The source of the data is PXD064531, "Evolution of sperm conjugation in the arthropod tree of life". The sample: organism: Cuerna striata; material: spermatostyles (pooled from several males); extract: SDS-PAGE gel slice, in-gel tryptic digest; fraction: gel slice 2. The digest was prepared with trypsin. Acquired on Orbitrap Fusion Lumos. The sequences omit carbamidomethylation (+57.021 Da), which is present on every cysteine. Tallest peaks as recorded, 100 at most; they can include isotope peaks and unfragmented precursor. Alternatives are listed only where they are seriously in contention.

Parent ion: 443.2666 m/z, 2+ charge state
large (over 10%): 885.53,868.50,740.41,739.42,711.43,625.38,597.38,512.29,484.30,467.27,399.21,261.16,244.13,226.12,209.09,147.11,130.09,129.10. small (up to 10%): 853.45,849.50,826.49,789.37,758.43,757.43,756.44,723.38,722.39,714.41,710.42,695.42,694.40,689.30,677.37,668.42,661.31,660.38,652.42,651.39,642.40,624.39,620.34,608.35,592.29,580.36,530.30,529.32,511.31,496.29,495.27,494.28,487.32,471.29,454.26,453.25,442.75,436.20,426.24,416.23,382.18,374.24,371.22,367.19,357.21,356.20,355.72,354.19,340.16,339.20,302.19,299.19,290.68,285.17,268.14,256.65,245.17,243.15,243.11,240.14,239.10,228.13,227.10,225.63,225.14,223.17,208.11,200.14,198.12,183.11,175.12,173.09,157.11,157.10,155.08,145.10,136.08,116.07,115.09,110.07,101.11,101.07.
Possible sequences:
- RQNLINK (very high)
PTMs: none
Chemical formula: C37H68N14O11
Mass error: -0.6 ppm
Share of listed intensity explained: 74%
Bond coverage: 5 of 6
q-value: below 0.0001
Protein: Uncharacterized protein (g.13429, A0A1B6G5U6)
Location: 18-24
Neutral mass: 884.519 Da
Assigned peaks: 147.11 -> y1, 261.16 -> y2, 374.24 -> y3, 487.32 -> y4, 285.17 -> b2, 399.21 -> b3, 512.29 -> b4, 256.65 -> b4^2+, 625.38 -> b5, 739.42 -> b6, 129.10 -> y1-H2O, 130.09 -> y1-NH3, 243.15 -> y2-H2O, 244.13 -> y2-NH3, 357.21 -> y3-NH3, 268.14 -> b2-NH3, 382.18 -> b3-NH3, 494.28 -> b4-H2O, 495.27 -> b4-NH3, 608.35 -> b5-NH3, 722.39 -> b6-NH3, 371.22 -> a3, 484.30 -> a4, 597.38 -> a5, 711.43 -> a6, 885.53 -> precursor, 200.14 -> NL-CO internal, 228.13 -> NL internal, 243.11 -> QN internal, 356.20 -> QNL internal, 101.07 -> imm(Q), 101.11 -> imm(K)